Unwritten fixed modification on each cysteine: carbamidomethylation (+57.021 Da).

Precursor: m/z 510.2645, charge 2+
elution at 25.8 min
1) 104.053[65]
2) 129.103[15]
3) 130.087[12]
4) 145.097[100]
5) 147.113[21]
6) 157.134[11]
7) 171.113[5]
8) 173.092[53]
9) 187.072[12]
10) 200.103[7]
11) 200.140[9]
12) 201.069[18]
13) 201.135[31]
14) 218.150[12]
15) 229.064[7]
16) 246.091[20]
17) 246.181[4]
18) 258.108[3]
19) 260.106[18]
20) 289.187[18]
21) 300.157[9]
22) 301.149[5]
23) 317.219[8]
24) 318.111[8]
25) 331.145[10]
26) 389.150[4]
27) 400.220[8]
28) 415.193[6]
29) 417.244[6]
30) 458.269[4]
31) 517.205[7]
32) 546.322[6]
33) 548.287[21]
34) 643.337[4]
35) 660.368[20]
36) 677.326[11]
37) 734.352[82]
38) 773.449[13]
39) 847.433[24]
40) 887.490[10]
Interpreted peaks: 147.113 y1+ | 218.150 y2+ | 289.187 y3+ | 417.244 y4+ | 548.287 y5+ | 677.326 y6+ | 734.352 y7+ | 847.433 y8+ | 173.092 b2+ | 129.103 y1-H2O+ | 130.087 y1-NH3+ | 200.140 y2-H2O+ | 400.220 y4-NH3+ | 145.097 a2+ | 171.113 int IG | 187.072 int GE | 200.103 int QA | 260.106 int MQ | 300.157 int IGE | 318.111 int GEM | 331.145 int MQA | 389.150 int EMQ | 104.053 imm M
Possible identities: {"TAIGEMQAAK": "99%"}
Matched intensity: 75%; Cleavages seen: 8 of 9; Residues whose order the peaks leave open: T1-A2

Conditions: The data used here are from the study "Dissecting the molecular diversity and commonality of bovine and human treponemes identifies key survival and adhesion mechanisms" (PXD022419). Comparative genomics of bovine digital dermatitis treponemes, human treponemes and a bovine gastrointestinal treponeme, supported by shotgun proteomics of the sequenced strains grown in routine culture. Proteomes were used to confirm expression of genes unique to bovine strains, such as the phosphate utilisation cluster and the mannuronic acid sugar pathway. The enzyme used for digestion was trypsin. The mass spectrometer was Q Exactive.